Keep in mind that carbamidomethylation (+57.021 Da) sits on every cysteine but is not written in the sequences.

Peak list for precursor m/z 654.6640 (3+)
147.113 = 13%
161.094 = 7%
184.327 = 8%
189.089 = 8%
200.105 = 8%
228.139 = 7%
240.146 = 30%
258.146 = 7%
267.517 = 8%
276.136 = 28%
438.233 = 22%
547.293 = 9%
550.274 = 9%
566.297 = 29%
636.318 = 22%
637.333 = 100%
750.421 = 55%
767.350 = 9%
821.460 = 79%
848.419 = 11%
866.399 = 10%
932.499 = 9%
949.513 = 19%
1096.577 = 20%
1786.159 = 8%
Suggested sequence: STQATFMVFQALAQYQK
Assignment confidence: confident, 99%
Elemental formula: C89H136N22O26S
Calculated mass: 1960.9717 Da
Share of listed intensity explained: 79%
Order not fixed by the main ion series: S1-T2, Q3-M7, Y15-Q16
Assigned peaks: y1 at 147.11, a2 at 161.09, b2 at 189.09, internal-QA at 200.11, y2-NH3 at 258.15, internal-FQ at 276.14, y3 at 438.23, y4 at 566.30, y5 at 637.33, y6 at 750.42, b7 at 767.35, y7 at 821.46, b8 at 866.40, y8-NH3 at 932.50, y8 at 949.51, y9 at 1096.58

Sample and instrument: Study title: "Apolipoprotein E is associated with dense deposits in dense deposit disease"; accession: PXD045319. The material is from Homo sapiens. Conditions of this sample: material: laser-microdissected glomeruli (FFPE kidney biopsy); clinical group: C3 glomerulonephritis. Digestion protease: trypsin.